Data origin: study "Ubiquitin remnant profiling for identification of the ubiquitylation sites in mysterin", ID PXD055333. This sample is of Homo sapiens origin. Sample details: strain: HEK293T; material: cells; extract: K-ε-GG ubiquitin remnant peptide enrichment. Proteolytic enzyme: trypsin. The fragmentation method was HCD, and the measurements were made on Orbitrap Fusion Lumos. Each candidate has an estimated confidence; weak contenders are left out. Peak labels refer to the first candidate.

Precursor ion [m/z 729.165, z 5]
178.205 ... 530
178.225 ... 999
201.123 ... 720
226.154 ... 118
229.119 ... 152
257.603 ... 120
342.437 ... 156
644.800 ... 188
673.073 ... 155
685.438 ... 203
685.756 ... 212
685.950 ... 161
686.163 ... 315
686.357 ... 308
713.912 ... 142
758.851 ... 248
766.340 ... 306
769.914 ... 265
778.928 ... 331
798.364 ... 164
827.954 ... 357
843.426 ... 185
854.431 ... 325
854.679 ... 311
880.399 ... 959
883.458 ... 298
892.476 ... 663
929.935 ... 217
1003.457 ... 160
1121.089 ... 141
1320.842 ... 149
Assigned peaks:
| m/z | ion |
|---|---|
| 685.44 | y6 |
| 827.95 | y13²⁺ |
| 892.48 | y14²⁺ |
| 229.12 | b2 |
| 1003.46 | b9 |
| 644.80 | b12²⁺ |
| 758.85 | b14²⁺ |
| 880.40 | b16²⁺ |
| 929.94 | b17²⁺ |
| 769.91 | y12-NH3²⁺ |
| 201.12 | a2 |
Potential peptides: {"DLSQDIHGHLGDIDQDVEVEK(+114.04)TNHFAIVNLR": "highly likely"}
Modifications: a diglycine remnant of ubiquitin on K21
Share of listed intensity explained: 43%
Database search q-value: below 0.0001
Order not shown by the fragments: D1-L2, S3-H9, L10-D12, I13-D14, Q15-D16, V19-F25, A26-R31